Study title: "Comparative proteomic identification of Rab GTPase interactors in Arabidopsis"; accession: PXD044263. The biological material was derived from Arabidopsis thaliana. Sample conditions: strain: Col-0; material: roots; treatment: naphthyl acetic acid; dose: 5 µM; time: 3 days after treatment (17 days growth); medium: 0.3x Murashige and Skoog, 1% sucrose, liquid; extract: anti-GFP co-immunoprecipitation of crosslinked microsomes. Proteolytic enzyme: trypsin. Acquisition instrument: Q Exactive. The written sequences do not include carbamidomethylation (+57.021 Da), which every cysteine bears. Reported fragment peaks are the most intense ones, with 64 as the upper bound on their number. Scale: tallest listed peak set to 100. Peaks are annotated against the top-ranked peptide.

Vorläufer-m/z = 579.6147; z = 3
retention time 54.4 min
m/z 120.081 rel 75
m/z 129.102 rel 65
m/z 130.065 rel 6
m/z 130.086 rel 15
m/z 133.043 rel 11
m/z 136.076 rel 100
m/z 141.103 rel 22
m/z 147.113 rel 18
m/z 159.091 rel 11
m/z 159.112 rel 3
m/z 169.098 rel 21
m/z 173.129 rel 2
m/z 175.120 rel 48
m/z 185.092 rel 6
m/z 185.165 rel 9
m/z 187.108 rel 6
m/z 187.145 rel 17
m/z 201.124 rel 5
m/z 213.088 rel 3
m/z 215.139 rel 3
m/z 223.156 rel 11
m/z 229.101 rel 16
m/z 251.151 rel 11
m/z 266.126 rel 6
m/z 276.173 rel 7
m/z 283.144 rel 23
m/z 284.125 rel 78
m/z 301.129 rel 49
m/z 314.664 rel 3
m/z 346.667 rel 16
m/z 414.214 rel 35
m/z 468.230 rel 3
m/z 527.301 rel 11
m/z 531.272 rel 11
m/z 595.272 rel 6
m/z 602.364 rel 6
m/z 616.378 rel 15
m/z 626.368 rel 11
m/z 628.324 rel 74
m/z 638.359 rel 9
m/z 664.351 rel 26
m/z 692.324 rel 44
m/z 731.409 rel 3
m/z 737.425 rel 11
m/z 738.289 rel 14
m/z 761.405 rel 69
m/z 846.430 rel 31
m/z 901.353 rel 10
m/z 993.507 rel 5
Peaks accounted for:
133.043 Imm-C(cam)
136.076 Imm-Y
175.120 y1
301.129 b2
314.664 y5-CH4SO²⁺
346.667 y5²⁺
414.214 b3
527.301 b4
531.272 y4-CH4SO
595.272 y4
626.368 b5
628.324 y5-CH4SO
692.324 y5
First choice: YHLLVCGTTPCM[+15.9949]IR
Confidence: 99%
Not ruled out: none in contention
Modified residues: oxidation on M12
Chemical formula: C74H121N21O21S3
Precursor error: +0.8 ppm
Share of listed intensity explained: 39%
Neutral mass: 1735.822 Da
Order not fixed by the main ion series: Y1-H2, C6-T9, C11-I13